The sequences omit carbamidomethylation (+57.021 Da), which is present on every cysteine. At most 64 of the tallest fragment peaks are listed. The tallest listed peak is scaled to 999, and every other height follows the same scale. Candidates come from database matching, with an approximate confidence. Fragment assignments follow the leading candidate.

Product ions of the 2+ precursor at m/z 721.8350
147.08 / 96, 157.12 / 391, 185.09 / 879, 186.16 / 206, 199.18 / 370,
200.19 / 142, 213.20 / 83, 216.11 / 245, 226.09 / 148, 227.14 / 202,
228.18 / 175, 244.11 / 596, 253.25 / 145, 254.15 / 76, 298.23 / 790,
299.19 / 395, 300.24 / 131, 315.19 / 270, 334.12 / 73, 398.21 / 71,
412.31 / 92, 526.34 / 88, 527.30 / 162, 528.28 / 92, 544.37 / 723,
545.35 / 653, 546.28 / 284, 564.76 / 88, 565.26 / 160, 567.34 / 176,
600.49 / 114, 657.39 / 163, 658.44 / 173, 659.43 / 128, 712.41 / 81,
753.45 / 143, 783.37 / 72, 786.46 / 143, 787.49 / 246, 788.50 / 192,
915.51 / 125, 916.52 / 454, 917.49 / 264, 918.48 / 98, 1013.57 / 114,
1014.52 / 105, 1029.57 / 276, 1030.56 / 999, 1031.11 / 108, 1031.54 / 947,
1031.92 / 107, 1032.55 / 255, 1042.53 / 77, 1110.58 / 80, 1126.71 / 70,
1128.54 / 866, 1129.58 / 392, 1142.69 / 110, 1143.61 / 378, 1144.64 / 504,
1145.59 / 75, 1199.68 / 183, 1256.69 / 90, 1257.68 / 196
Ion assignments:
147.08 → y1 +K
567.34 → y5
753.45 → y6 +W
916.52 → y7 +Y
1031.54 → y8 +D
1128.54 → y9 +P
564.76 → y9^2+
1199.68 → y10 +A
600.49 → y10^2+
244.11 → b2 +NE
315.19 → b3 +A
412.31 → b4 +P
527.30 → b5 +D
1013.57 → y8-H2O
1110.58 → y9-H2O
226.09 → b2-H2O
227.14 → b2-NH3
298.23 → b3-NH3
915.51 → b8-H2O
216.11 → a2
917.49 → y7 13C
1129.58 → y9 13C
First choice: NEAPDYWGYTVK
Posterior probability: 0.99
PTMs: none
Calculated monoisotopic mass: 1441.6514 Da
Protein: RNA methyltransferase protein (Nmar_0810, A9A5J5)
Organism: Nitrosopumilus maritimus
Measured neutral mass: 1441.655 Da
Residues whose order the peaks leave open: N1-E2, G8-V11

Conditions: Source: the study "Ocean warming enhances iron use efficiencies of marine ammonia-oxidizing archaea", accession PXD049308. Sample source (organism): Nitrosopumilus maritimus SCM1. The study asks how growth temperature and iron availability interact to shape iron requirements and iron use efficiency in the marine ammonia-oxidizing archaeon Nitrosopumilus maritimus SCM1. Cultures were grown at 23, 27 and 32 °C under low-iron (250 nM) and high-iron (1.25 µM) conditions, and whole-cell proteomes were compared. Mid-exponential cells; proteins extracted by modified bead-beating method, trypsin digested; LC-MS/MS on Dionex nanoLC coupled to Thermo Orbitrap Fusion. Experimental condition: strain: SCM1; material: whole cells; medium: trace metal clean medium with 1 mM ammonia. Protease for the digest: trypsin. Measurements were performed with Orbitrap Fusion as the instrument. Fragment m/z values are accurate only to about 0.5.